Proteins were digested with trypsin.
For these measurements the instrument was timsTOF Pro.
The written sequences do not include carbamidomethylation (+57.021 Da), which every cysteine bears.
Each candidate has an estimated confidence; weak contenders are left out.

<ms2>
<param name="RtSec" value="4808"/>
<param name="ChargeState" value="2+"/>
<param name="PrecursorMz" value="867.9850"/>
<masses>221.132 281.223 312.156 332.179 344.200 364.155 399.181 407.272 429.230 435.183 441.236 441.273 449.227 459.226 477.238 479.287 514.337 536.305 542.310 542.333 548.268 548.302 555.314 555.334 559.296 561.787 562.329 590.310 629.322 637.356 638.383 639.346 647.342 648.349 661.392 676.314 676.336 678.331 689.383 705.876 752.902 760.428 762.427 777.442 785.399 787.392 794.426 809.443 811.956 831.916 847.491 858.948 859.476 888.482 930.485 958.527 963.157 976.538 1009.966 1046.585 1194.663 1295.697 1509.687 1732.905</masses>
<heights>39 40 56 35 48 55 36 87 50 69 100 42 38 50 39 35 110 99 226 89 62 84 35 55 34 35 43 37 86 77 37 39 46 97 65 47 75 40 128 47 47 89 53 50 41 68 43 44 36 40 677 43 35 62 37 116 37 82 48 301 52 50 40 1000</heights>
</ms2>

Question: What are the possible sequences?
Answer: LVLDTFAQPLTELFK
Probability correct: 0.99
Could also be: n/a

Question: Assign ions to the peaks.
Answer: 407.272 [y3]; 429.230 [internal VLDT]; 441.236 [internal PLTE]; 441.273 [b4]; 536.305 [y4]; 542.310 [b5]; 637.356 [y5]; 639.346 [y11-NH3^2]; 661.392 [a6]; 689.383 [b6]; 752.902 [y13-H2O^2]; 760.428 [b7]; 847.491 [y7]; 859.476 [p-NH3^2]; 888.482 [b8]; 958.527 [y8-NH3]; 1046.585 [y9]